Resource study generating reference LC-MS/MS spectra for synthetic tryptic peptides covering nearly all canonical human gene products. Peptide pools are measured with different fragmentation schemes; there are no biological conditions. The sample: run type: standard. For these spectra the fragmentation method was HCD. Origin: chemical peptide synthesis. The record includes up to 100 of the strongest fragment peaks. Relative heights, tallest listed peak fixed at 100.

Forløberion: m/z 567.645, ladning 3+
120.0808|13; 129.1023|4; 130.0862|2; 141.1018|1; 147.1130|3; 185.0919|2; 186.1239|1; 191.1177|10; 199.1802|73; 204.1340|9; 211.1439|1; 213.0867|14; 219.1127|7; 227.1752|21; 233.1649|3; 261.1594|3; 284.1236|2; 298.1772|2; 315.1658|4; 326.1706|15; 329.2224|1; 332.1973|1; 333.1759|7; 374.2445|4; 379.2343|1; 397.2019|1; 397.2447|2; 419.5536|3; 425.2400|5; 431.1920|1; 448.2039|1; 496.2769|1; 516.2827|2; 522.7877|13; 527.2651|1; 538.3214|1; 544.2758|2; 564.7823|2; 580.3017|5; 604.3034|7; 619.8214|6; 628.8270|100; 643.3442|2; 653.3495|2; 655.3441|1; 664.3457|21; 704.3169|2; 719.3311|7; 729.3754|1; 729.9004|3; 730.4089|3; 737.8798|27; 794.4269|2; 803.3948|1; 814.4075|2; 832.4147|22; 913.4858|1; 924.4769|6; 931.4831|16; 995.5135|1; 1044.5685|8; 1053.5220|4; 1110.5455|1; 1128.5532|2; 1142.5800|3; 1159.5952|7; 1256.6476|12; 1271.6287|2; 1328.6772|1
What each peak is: 147.1130 = y1 | 204.1340 = y2 | 333.1759 = y3 | 448.2039 = y4 | 604.3034 = y5 | 719.3311 = y6 | 832.4147 = y7 | 931.4831 = y8 | 1044.5685 = y9 | 522.7877 = y9²⁺ | 1159.5952 = y10 | 580.3017 = y10²⁺ | 1256.6476 = y11 | 628.8270 = y11²⁺ | 664.3457 = y12²⁺ | 737.8798 = y13²⁺ | 794.4269 = y14²⁺ | 227.1752 = b2 | 374.2445 = b3 | 129.1023 = y1-H2O | 130.0862 = y1-NH3 | 186.1239 = y2-H2O | 315.1658 = y3-H2O | 814.4075 = y7-H2O | 619.8214 = y11-H2O²⁺ | 655.3441 = y12-H2O²⁺ | 199.1802 = a2 | 185.0919 = int(PD-CO) | 191.1177 = int(FA-CO) | 213.0867 = int(PD) | 219.1127 = int(FA) | 233.1649 = int(IF-CO) | 261.1594 = int(IF) | 284.1236 = int(APD) | 326.1706 = int(PDL) | 332.1973 = int(IFA) | 425.2400 = int(PDLV) | 431.1920 = int(FAPD) | 538.3214 = int(PDLVL) | 653.3495 = int(PDLVLD) | 120.0808 = immonium F
Candidate: LIFAPDLVLDRDEGK
Conf.: 0.99
Alternative assignments: none found
Bond coverage: 14 of 14
Order not fixed by the main ion series: none